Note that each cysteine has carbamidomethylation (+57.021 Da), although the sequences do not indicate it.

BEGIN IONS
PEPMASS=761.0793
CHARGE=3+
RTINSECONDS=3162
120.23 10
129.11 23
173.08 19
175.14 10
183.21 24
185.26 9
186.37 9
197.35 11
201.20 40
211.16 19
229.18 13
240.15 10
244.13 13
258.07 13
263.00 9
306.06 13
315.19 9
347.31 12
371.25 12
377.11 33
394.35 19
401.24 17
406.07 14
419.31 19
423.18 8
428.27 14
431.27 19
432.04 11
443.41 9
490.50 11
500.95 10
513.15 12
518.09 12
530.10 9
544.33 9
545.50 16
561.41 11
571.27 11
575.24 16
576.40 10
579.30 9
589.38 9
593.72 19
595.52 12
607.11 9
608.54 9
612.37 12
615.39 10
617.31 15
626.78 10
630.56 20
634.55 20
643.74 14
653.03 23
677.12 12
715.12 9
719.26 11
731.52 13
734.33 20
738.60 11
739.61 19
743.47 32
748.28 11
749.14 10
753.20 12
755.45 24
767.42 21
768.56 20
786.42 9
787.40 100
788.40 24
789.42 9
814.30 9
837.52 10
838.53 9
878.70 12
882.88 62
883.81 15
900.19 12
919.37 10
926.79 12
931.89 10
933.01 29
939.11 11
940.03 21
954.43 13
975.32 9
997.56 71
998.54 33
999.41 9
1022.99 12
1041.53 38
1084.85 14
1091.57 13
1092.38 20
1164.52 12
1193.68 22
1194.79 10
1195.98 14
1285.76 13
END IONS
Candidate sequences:
1. VTGFLGADKAKPVPIPDAEAER, 0.99
Formula: C102H165N27O32; Calculated mass: 2280.2114 Da; Explained intensity: 36%; Bond coverage: 9 of 21; Residues whose order the peaks leave open: G6-K11, P12-V13, P14-I15, P16-E21
Peak assignments: 787.40 [y7] | 997.56 [y9] | 882.88 [y17^2] | 201.20 [b2] | 1041.53 [y20^2] | 998.54 [y9 isotope] | 743.47 [b8-H2O] | 183.21 [b2-H2O] | 788.40 [y7 isotope] | 755.45 [precursor-H2O^3] | 1193.68 [y11] | 593.72 [b12^2 or b18^3] | 575.24 [y5 or b6] | 1091.57 [y21^2] | 258.07 [b3] | 939.11 [y18^2] | 748.28 [b15^2] | 120.23 [F immonium] | 240.15 [b3-H2O] | 1194.79 [y11 isotope] | 175.14 [y1]

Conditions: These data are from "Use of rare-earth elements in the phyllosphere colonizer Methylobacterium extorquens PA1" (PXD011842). The origin of the sample is Methylorubrum extorquens PA1. Recorded for this sample: strain: PA1; material: bacterial cells. The sample was digested using trypsin. Instrument used: Orbitrap Fusion. Fragmentation used: HCD. The fragment scans are low resolution (about ±0.5 m/z).